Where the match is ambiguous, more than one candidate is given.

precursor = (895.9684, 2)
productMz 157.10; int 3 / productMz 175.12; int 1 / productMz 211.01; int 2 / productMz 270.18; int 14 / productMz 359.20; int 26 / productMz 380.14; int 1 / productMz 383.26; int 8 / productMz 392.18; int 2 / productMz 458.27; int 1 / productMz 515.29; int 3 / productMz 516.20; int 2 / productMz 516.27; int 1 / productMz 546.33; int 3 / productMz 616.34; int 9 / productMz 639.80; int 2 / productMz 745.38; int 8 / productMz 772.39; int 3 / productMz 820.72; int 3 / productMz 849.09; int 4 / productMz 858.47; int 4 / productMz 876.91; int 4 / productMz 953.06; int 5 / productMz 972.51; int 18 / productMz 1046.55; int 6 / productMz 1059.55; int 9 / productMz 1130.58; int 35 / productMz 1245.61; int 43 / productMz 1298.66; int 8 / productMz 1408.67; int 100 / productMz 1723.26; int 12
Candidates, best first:
- [Carbamyl]-LLIYDASNLETGVPSR | 85%
Mass error: +0.7 ppm; Share of listed intensity explained: 86%; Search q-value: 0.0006; Source protein: Immunoglobulin kappa variable 1-33 (IGKV1-33, P01594); Organism: Homo sapiens; Measured neutral mass: 1789.922 Da; Residues whose order the peaks leave open: P14-S15
Labelled peaks:
1408.67	y13
1245.61	y12
1130.58	y11
359.20	y3
972.51	y9
270.18	b2
616.34	y6
1059.55	y10
383.26	b3
745.38	y7
1046.55	b9
858.47	y8
546.33	b4
515.29	y5
157.10	b1
392.18	int. IYD
458.27	y4
175.12	y1

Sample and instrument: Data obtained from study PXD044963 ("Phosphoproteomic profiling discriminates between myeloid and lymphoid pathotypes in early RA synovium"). The sample under study is from Homo sapiens. Sample details: material: synovial tissue biopsy; clinical group: rheumatoid arthritis, lymphoid pathotype; treatment: none (treatment-naive); extract: total proteome. Enzyme used for proteolysis: trypsin. The instrument used was Q Exactive.